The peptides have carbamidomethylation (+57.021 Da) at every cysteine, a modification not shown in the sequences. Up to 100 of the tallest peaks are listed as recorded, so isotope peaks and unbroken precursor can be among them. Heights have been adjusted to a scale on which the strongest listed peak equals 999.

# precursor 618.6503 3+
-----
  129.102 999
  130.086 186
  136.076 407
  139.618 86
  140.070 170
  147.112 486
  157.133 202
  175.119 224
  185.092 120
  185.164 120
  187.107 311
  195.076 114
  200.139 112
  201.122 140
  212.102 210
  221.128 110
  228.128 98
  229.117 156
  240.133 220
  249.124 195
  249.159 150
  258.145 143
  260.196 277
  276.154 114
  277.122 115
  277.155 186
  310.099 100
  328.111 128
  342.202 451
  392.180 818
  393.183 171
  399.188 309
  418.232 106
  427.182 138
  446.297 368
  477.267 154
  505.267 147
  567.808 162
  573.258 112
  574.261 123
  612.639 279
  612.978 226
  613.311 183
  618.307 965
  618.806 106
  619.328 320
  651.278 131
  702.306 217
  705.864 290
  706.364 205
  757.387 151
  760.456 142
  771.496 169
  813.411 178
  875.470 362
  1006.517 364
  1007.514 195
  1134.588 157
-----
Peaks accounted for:
* 129.10 = y_1-H2O
* 130.09 = y_1-NH3
* 147.11 = y_1
* 212.10 = b_2-H2O
* 260.20 = y_2
* 328.11 = b_3-NH3
* 427.18 = b_4-NH3
* 446.30 = y_4
* 567.81 = y_10++
* 573.26 = b_5-H2O
* 612.64 = parent-H2O+++
* 612.98 = parent-H2O+++ isotope
* 613.31 = parent-H2O+++ 2nd isotope
* 702.31 = b_6-H2O
* 705.86 = y_12++
* 706.36 = y_12++ isotope
* 760.46 = y_7
* 875.47 = y_8
* 1006.52 = y_9
* 1007.51 = y_9 isotope
Best match: QTDVFEKMDSNISVLK - near certain
Chemical formula: C80H132N20O28S
Precursor mass error: +2.7 ppm
Explained intensity: 41%
Backbone bonds with an ion: 8 of 15
From protein: Glycosyltransferase (BATR1942_14760, A0ABM5M178)
Residues: 252-267
Organism: Bacillus atrophaeus
Precursor neutral mass: 1852.929 Da
Order taken from the database: Q1-V4, F5-E6, S10-I12, S13-V14

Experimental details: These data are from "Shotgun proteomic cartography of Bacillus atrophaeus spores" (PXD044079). Origin (species): Bacillus atrophaeus ATCC 9372. Experimental condition: strain: ATCC 9372; material: spores; extract: SDS-PAGE single band, trypsin digest. Protease for the digest: trypsin. The instrument used was Q Exactive HF.